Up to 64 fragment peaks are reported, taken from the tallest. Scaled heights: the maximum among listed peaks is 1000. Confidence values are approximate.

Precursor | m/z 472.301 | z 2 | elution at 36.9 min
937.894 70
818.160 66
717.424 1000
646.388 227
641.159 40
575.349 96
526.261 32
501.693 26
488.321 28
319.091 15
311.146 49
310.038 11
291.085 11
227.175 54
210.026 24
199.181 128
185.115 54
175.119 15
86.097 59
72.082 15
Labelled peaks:
175.119 → y1+ +R
488.321 → y4+ +ITV
575.349 → y5+ +S
646.388 → y6+ +A
717.424 → y7+ +A
227.175 → b2+ +LL
199.181 → a2+
72.082 → immonium V
86.097 → immonium L/I
Suggested sequence: LLAASITVR
Estimated confidence: 99%
Competing matches: -
Molecular formula: C42H78N12O12
Theoretical neutral mass: 942.5862 Da
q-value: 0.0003
Species: Clavibacter nebraskensis
Observed mass: 942.587 Da

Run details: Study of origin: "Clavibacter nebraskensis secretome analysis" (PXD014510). Sample species: Clavibacter nebraskensis NCPPB 2581. Sample conditions: material: bacterial secretome; strain: DOAB232 (weakly aggressive); medium: tomato xylem sap (non-host). The peptides come from proteins digested with trypsin. What were the spectra measured on? Q Exactive.